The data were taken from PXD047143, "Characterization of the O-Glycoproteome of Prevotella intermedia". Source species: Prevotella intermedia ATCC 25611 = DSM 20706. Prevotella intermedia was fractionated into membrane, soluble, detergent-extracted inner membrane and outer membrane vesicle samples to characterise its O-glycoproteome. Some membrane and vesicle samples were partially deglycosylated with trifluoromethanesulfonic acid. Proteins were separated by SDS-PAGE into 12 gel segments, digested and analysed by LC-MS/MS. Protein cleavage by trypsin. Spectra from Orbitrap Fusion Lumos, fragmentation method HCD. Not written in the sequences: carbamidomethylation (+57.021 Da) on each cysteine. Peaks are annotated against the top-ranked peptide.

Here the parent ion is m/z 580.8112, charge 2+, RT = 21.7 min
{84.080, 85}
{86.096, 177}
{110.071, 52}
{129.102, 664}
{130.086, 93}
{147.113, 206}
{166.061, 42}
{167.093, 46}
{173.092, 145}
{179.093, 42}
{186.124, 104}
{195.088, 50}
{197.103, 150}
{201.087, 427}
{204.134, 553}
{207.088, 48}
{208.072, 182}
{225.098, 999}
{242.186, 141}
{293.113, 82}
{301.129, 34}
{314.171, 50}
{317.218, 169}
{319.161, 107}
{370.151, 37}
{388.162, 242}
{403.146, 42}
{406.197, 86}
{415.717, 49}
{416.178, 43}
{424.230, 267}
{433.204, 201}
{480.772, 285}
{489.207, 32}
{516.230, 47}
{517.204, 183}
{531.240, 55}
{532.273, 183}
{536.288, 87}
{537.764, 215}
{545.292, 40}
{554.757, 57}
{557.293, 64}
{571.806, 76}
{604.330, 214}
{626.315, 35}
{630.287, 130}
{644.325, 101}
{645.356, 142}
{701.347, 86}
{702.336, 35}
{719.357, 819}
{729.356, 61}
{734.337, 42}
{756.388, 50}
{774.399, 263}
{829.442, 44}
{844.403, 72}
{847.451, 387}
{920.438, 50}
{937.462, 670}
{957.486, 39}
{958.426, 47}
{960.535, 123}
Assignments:
y1 +K: 147.113
y2 +G: 204.134
y3 +L: 317.218
y6 +GTE: 604.330
y7 +N[+0.9840]: 719.357
y8 +K: 847.451
y8++: 424.230
y9 +I: 960.535
y9++: 480.772
y10++ +E: 545.292
b2 +AE: 201.087
b3 +I: 314.171
b5 +KN[+0.9840]: 557.293
b8 +GTE: 844.403
b9 +L: 957.486
y1-H2O: 129.102
y1-NH3: 130.086
y2-H2O: 186.124
y7-H2O: 701.347
y7-NH3: 702.336
y8-H2O: 829.442
y8-NH3++: 415.717
y10-H2O++: 536.288
a2: 173.092
precursor-H2O++: 571.806
int IK: 242.186
int N[+0.9840]GTE: 403.146
immonium K-NH3: 84.080
immonium L/I: 86.096
Best candidate: AEIKN[+0.9840]GTELGK (confidence 99%)
Formula: C49H85N13O19; Calculated mass: 1159.6085 Da; Intensity explained: 54%; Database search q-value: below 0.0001; From protein: Adenylate kinase (adk, A0A0H5B5V6); Protein positions: 38-48; Order not shown by the fragments: G6-E8